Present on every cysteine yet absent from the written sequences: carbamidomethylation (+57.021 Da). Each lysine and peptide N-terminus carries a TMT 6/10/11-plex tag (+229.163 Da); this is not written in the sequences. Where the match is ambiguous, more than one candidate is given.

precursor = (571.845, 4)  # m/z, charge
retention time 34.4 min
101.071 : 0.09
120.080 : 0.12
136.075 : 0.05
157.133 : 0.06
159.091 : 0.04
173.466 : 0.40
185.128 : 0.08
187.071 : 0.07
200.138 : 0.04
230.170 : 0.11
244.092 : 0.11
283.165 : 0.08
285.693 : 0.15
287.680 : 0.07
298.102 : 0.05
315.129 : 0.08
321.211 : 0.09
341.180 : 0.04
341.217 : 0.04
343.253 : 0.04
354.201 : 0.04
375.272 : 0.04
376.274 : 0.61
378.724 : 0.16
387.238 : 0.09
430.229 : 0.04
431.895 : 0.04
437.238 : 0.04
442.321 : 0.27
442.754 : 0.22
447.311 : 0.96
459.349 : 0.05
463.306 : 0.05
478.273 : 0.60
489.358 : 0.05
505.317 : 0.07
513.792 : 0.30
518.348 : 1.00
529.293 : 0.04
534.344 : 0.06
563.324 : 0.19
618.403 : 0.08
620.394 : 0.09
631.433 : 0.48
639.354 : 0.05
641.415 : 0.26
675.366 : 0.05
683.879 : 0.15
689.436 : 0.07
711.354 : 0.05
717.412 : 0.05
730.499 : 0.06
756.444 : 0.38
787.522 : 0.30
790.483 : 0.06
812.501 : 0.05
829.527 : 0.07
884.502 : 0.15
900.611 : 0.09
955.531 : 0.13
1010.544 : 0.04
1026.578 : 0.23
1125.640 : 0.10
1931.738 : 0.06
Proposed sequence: LVQADQAAVSTAIGVLAAK
Certainty: near certain, 99%
Elemental formula: C96[13C]8H180N24[15N]2O30 | Monoisotopic mass: 2283.3568 Da | Explained intensity: 58% | Cleavages seen: 15 of 18 | Source protein: Ribosomal protein L19 (CTHT_0047080, G0S9T3) | Position in protein: 175-193 | Taxon: Chaetomium thermophilum | Precursor neutral mass: 2283.351 Da
Peak annotations:
y1	376.274
y2	447.311
y3	518.348
y4	631.433
y5	730.499
y6	787.522
y7	900.611
b1	343.253
b2	442.321
b4	641.415
b5	756.444
b6	884.502
b7	955.531
b8	1026.578
b9	1125.640
int(AI-CO)	157.133
int(AI)	185.128
int(AD)	187.071
int(DQ)	244.092
int(QAD)	315.129
int(AIGV)	341.217
Imm-Q	101.071
cleaved tag	230.170

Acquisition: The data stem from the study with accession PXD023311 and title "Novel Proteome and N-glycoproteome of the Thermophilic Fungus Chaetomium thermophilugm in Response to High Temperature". Sample origin: Thermochaetoides thermophila. Conditions of this sample: strain: CGMCC 3.17990; material: mycelium; medium: CCM medium; time: 3 days growth; temperature: 30, 50 and 55 °C mixed in one TMT set; fraction: 3. Cleavage enzyme: trypsin. Tandem mass spectra were obtained on Q Exactive Plus by means of HCD fragmentation.